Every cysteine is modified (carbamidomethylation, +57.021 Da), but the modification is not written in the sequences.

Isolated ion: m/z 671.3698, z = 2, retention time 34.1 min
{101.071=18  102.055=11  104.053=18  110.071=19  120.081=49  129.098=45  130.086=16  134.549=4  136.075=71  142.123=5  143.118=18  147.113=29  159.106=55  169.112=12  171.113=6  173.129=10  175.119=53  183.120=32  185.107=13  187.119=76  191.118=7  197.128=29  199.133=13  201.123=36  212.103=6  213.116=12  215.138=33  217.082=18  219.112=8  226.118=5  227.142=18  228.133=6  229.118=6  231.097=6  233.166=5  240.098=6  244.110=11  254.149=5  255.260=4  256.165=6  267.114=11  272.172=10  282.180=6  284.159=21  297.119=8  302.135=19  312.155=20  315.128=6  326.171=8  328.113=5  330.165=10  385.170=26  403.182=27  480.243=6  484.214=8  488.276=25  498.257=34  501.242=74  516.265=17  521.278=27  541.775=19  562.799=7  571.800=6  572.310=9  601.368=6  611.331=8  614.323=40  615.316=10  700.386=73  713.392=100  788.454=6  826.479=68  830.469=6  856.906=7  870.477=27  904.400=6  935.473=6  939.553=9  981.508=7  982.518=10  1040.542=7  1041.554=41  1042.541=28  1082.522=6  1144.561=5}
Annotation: {"175.119": "y1", "302.135": "b3", "312.155": "int(DTL-H2O)", "330.165": "int(DTL)", "385.170": "b4-H2O", "403.182": "b4", "484.214": "y4-NH3", "498.257": "b5-H2O", "501.242": "y4", "516.265": "b5", "611.331": "b6-H2O", "614.323": "y5", "713.392": "y6", "826.479": "y7", "939.553": "y8"}
Proposed peptides:
1. SVDTLIVIPNDR (0.99)
Chemical formula: C58H100N16O20; Matched intensity: 31%; Cleavages seen: 7 of 11; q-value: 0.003; Precursor neutral mass: 1340.725 Da; Order not shown by the fragments: S1-D3, P9-D11

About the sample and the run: Sample origin: Musa AAB Group. Fruit pulp proteomes of two plantain banana cultivars were followed from bunch emergence to maturity to study starch and sugar synthesis and breakdown. Five plants per cultivar were sampled repeatedly, one fruit per plant, at successive weeks after bunch emergence (6 to 12 weeks analysed by proteomics), combined with metabolite quantification and flux modelling. Sample details: material: fruit pulp; extract: phenol extraction, ammonium acetate precipitation, tryptic digest. Protease: trypsin. The data come from Q Exactive.